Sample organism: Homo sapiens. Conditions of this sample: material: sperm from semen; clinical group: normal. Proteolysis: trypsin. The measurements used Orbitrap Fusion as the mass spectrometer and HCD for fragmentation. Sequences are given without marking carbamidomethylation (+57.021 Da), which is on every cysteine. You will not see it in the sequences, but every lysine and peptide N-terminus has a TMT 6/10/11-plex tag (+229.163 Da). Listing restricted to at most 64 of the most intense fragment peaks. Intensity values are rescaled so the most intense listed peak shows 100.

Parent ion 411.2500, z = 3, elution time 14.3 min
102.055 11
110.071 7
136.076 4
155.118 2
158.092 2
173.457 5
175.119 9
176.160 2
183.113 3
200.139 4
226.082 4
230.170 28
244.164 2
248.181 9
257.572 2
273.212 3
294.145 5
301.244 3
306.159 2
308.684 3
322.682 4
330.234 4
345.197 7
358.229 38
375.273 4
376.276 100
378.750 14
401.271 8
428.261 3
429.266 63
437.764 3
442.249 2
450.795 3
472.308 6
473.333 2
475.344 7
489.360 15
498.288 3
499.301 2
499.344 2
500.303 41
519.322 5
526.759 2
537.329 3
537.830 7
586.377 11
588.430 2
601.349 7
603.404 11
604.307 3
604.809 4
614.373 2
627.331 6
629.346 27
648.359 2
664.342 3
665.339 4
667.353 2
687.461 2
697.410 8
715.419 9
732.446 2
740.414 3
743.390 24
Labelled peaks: 376.276 y(1), 429.266 b(2), 500.303 b(3), 358.229 b(1), 230.170 intact tag, 629.346 b(4), 743.390 b(5), 489.360 y(2), 586.377 y(3)-NH3, 102.055 imm(E), 603.404 y(3), 715.419 y(4)-NH3, 401.271 a(2), 601.349 a(4), 472.308 a(3), 330.234 a(1), 437.764 y(6)++, 732.446 y(4)
Candidate peptides:
1. QAAENIK (90%)
Mods: only the fixed ones
Error: -4.5 ppm
Explained intensity: 69%
Bonds covered: 6 of 6
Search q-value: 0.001
Taxon: Homo sapiens
Measured neutral mass: 1230.728 Da
Order not shown by the fragments: none